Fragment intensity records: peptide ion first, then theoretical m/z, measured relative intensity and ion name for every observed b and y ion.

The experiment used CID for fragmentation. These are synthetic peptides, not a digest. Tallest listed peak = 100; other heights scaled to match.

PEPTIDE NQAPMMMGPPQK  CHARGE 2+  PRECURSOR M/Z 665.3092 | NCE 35
243.109 [21%] = b2+
314.146 [27%] = b3+
372.224 [1%] = y3+
469.277 [23%] = y4+
508.740 [5%] = y9++
526.298 [17%] = y5+
542.239 [4%] = b5+
544.258 [12%] = y10++
608.288 [7%] = y11++
657.339 [25%] = y6+
788.379 [6%] = y7+
804.320 [8%] = b7+
861.342 [12%] = b8+
919.420 [3%] = y8+
1016.473 [100%] = y9+
1087.510 [44%] = y10+
1183.506 [3%] = b11+
1215.568 [1%] = y11+

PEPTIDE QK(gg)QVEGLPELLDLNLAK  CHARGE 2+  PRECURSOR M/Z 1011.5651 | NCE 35
371.204 [1%] = b2+
445.277 [3%] = y4+
499.262 [2%] = b3+
558.361 [11%] = y5+
563.329 [2%] = y10++
673.388 [10%] = y6+
727.373 [1%] = b5+
786.472 [7%] = y7+
897.479 [9%] = b7+
899.556 [6%] = y8+
938.512 [3%] = b16++
947.536 [6%] = y16++
994.532 [6%] = b8+
1028.599 [1%] = y9+
1123.574 [1%] = b9+
1125.651 [100%] = y10+
1236.658 [1%] = b10+
1238.735 [6%] = y11+
1295.757 [31%] = y12+
1349.742 [2%] = b11+
1424.800 [17%] = y13+
1464.769 [1%] = b12+
1523.868 [7%] = y14+
1651.927 [5%] = y15+

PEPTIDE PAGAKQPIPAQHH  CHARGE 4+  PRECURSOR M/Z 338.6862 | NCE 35
141.070 [8%] = y3+++
156.077 [11%] = y1+
169.097 [8%] = b2+
211.101 [24%] = y3++
213.129 [7%] = b5++
226.119 [5%] = b3+
267.145 [15%] = y7+++
277.158 [15%] = b6++
293.136 [7%] = y2+
295.146 [73%] = y5++
297.156 [22%] = b4+
309.831 [19%] = y8+++
325.685 [19%] = b7++
351.688 [3%] = y6++
376.209 [1%] = y10+++
382.227 [54%] = b8++
395.216 [8%] = y11+++
399.556 [7%] = b12+++
400.214 [69%] = y7++
418.895 [4%] = y12+++
421.194 [14%] = y3+
425.251 [59%] = b5+
430.753 [12%] = b9++
464.243 [3%] = y8++
466.272 [9%] = b10++
492.231 [8%] = y4+
530.301 [1%] = b11++
553.309 [4%] = b6+
589.284 [100%] = y5+

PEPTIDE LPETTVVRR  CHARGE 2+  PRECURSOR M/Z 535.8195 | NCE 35
175.119 [32%] = y1+
211.144 [12%] = b2+
331.220 [4%] = y2+
340.187 [8%] = b3+
366.230 [78%] = y6++
430.288 [42%] = y3+
441.234 [6%] = b4+
448.764 [4%] = b8++
479.277 [100%] = y8++
529.357 [26%] = y4+
630.405 [12%] = y5+
641.350 [4%] = b6+
731.452 [16%] = y6+
740.419 [2%] = b7+
860.495 [4%] = y7+
896.520 [36%] = b8+

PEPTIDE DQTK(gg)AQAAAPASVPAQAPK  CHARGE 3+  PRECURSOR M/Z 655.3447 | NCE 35
244.093 [4%] = b2+
306.179 [2%] = y6++
315.203 [2%] = y3+
355.713 [3%] = y7++
429.209 [2%] = b7++
443.261 [1%] = y4+
464.728 [4%] = b8++
483.274 [100%] = y10++
500.246 [51%] = b9++
514.298 [2%] = y5+
518.793 [16%] = y11++
548.773 [5%] = b10++
554.311 [2%] = y12++
584.291 [16%] = b11++
587.278 [4%] = b4+
589.830 [4%] = y13++
611.351 [78%] = y6+
627.807 [13%] = b12++
677.341 [33%] = b13++
689.378 [3%] = y15++
710.420 [10%] = y7+
725.868 [1%] = b14++
761.386 [1%] = b15++
786.374 [5%] = b6+
797.452 [14%] = y8+
810.447 [2%] = y16++
825.416 [4%] = b16++
857.411 [3%] = b7+
860.971 [13%] = y17++
868.489 [4%] = y9+
928.448 [9%] = b8+
965.541 [62%] = y10+
999.485 [44%] = b9+
1036.579 [3%] = y11+
1353.676 [1%] = b13+

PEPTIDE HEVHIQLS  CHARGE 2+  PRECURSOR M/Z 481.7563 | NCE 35
219.134 [5%] = y2+
267.109 [2%] = b2+
308.664 [3%] = b5++
347.193 [3%] = y3+
366.177 [2%] = b3+
372.693 [100%] = b6++
429.235 [91%] = b7++
460.277 [8%] = y4+
503.236 [7%] = b4+
597.336 [1%] = y5+
616.320 [13%] = b5+
696.404 [2%] = y6+
744.379 [14%] = b6+
825.446 [2%] = y7+

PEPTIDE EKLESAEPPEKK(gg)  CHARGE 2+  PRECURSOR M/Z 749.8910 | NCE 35
258.145 [1%] = b2+
261.156 [6%] = y1+
371.229 [3%] = b3+
389.251 [6%] = y2+
500.271 [4%] = b4+
555.769 [1%] = b10++
587.304 [2%] = b5+
615.346 [8%] = y4+
619.817 [2%] = b11++
621.322 [5%] = y10++
658.341 [4%] = b6+
685.370 [4%] = y11++
712.399 [100%] = y5+
787.383 [25%] = b7+
841.441 [5%] = y6+
884.436 [2%] = b8+
912.479 [6%] = y7+
999.511 [13%] = y8+
1110.531 [6%] = b10+
1128.553 [6%] = y9+
1238.626 [5%] = b11+
1241.637 [6%] = y10+